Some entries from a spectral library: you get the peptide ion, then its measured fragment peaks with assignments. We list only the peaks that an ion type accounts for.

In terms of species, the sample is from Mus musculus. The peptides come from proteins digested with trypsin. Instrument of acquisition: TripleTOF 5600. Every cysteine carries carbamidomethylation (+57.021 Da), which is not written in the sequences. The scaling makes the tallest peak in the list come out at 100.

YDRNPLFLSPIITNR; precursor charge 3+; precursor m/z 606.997
120.080,"100" immonium F | 136.076,"32" immonium Y | 175.118,"37" y1+ | 503.296,"67" y4+ | 616.368,"59" y5+ | 713.430,"79" y6+ |
731.378,"59" a6+ | 759.365,"39" b6+ | 800.473,"37" y7+ | 896.537,"23" y8-NH3+ | 906.442,"76" b7+
Est. probability: 99%